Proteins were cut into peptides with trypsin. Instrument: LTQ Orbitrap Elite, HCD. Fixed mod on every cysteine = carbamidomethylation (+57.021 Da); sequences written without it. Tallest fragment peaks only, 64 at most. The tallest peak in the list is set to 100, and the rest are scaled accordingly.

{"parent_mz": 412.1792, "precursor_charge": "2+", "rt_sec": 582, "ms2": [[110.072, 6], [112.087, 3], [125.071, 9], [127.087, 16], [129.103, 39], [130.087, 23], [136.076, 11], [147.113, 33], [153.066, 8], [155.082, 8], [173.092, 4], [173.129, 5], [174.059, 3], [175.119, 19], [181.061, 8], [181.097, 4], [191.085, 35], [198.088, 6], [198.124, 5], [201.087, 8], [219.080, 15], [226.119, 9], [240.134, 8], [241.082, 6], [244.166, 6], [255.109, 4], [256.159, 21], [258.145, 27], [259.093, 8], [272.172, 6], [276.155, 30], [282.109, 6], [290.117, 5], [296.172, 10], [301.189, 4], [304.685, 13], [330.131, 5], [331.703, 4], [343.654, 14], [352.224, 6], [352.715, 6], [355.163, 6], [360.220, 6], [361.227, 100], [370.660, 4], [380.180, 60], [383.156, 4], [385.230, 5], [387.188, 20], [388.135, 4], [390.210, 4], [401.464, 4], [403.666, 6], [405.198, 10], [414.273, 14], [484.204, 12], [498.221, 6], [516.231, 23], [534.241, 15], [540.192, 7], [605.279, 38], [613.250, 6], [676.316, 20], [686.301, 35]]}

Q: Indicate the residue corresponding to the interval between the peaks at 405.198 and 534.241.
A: It works out to 129.043, which fits glutamate (E) (residue mass 129.043).

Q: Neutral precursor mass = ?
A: 822.344 Da, from (m/z − 1.00728) × 2.

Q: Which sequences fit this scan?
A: M(+15.99)AAEEEK
Assignment confidence: 99%

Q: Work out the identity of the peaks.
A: 380.180: p-CH4SO++ | 129.103: y1-H2O+ | 605.279: y5+ | 191.085: a2+ | 147.113: y1+ | 276.155: y2+ | 258.145: y2-H2O+ | 516.231: y4-H2O+ | 130.087: y1-NH3+ | 676.316: y6+ | 387.188: y3-H2O+ | 534.241: y4+ | 219.080: b2+ | 484.204: b5-CH4SO+ | 405.198: y3+ | 226.119: b3-CH4SO+ | 155.082: b2-CH4SO+ | 403.666: p-NH3++ | 355.163: b4-CH4SO+ | 613.250: b6-CH4SO+ | 290.117: b3+ | 330.131: int AEE | 388.135: int EEE

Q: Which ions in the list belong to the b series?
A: b2 and b3.